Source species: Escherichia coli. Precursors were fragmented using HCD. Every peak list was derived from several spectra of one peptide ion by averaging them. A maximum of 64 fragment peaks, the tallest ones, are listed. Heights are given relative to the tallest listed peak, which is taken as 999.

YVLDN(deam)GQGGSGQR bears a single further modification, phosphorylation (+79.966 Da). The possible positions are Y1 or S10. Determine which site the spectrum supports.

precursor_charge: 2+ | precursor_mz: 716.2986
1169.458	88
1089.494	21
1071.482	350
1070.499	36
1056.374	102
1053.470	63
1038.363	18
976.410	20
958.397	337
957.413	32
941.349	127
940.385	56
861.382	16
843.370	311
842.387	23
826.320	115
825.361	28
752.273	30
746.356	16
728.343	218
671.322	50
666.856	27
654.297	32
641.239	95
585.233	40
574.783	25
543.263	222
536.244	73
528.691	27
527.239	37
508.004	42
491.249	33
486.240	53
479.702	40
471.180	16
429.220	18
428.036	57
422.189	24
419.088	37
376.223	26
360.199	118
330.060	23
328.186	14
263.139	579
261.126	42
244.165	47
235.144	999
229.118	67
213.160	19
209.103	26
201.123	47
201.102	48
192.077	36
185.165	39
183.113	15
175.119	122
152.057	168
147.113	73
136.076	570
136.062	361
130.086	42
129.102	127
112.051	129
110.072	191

The ions b2 at 263.139, y8 at 826.320 and y9 at 941.349 fit S10 and not Y1. Position of the modification: S10. Written out: YVLDN(deam)GQGGS(ph)GQR.

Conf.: 0.99
Identified fragments: 235.14 is a2, 263.14 is b2, 136.08 is imm. Y, 1071.48 is y11-H3PO4, 958.40 is y10-H3PO4, 843.37 is y9-H3PO4, 543.26 is y6-H3PO4, 728.34 is y8-H3PO4, 941.35 is y9, 175.12 is y1, 360.20 is y3, 826.32 is y8, 1056.37 is y10, 641.24 is y6, 1169.46 is y11, 536.24 is y11-H3PO4 2+, 229.12 is LD internal, 486.24 is y5-H3PO4, 671.32 is y7-H3PO4, 201.12 is LD-CO internal, 479.70 is y10-H3PO4 2+, 585.23 is y11 2+, 185.17 is VL-CO internal, 491.25 is b4, 752.27 is y7-NH3, 528.69 is y10 2+, 376.22 is b3, 422.19 is y9-H3PO4 2+, 213.16 is VL internal, 1038.36 is y10-H2O, 429.22 is y4-H3PO4, 471.18 is y9 2+, 328.19 is VLD internal